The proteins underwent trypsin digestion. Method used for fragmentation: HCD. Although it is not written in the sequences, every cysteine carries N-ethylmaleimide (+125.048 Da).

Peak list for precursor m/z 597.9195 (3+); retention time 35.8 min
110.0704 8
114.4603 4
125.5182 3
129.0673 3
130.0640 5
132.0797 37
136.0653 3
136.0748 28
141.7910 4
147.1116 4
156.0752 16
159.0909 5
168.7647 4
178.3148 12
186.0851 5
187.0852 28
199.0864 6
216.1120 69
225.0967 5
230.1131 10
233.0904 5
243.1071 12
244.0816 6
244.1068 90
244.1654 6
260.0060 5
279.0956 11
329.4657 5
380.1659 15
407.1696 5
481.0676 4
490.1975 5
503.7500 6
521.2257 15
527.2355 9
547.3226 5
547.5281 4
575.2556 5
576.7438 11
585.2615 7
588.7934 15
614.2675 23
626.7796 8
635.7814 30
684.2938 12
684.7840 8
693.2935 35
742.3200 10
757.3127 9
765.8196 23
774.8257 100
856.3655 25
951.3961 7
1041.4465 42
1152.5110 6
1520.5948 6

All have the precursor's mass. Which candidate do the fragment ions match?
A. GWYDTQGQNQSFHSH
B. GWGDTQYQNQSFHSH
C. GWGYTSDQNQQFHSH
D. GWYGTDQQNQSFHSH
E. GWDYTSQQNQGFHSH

A, i.e. GWYDTQGQNQSFHSH. The counts of b and y ions that match are 15 for A, 9 for B, 7 for C, 11 for D and 8 for E.

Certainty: confident
Interpreted peaks:
- 110.0704: immonium H
- 136.0748: immonium Y
- 156.0752: y1
- 159.0909: immonium W
- 186.0851: int QG
- 216.1120: a2
- 225.0967: y2-H2O
- 230.1131: int TQ
- 243.1071: y2
- 244.1068: b2
- 279.0956: int YD
- 380.1659: y3
- 407.1696: b3
- 521.2257: y9++
- 527.2355: y4
- 576.7438: y10-NH3++
- 585.2615: y10++
- 614.2675: y5
- 626.7796: y11-H2O++
- 635.7814: y11++
- 684.2938: y12-H2O++
- 684.7840: y12-NH3++
- 693.2935: y12++
- 742.3200: y6
- 765.8196: y13-H2O++
- 774.8257: y13++
- 856.3655: y7
- 1041.4465: y9